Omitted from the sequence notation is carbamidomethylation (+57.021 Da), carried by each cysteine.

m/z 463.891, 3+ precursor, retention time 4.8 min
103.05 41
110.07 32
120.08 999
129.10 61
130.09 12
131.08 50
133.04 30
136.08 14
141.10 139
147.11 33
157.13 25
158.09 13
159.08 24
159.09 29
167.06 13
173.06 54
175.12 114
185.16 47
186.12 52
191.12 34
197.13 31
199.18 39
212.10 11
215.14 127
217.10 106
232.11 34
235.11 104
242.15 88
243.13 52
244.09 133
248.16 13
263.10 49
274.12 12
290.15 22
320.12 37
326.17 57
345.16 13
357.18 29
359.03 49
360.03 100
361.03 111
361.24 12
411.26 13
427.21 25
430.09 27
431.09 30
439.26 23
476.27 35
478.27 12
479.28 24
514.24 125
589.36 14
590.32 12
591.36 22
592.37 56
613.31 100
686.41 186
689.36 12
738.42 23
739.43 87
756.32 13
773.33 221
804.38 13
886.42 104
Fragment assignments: 175.12 -> y1; 290.15 -> y2; 427.21 -> y3; 514.24 -> y4; 613.31 -> y5; 773.33 -> y6; 886.42 -> y7; 263.10 -> b2; 320.12 -> b3; 158.09 -> y1-NH3; 756.32 -> y6-NH3; 235.11 -> a2; 173.06 -> int. DG; 242.15 -> int. GAL; 244.09 -> int. DGA; 274.12 -> int. IC; 357.18 -> int. DGAL; 110.07 -> immonium H; 120.08 -> immonium F; 133.04 -> immonium C(cam)
Suggested sequence: FDGALICVSHDR
Confidence: 0.99
Calculated mass: 1388.6507 Da; Intensity explained: 55%; Backbone bonds with an ion: 9 of 11; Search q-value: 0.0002; Precursor neutral mass: 1388.651 Da; Residues whose order the peaks leave open: F1-D2, A4-L5

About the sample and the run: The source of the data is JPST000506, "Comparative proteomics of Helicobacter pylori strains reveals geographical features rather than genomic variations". The sample: organism: Helicobacter pylori. Digestion protease: trypsin.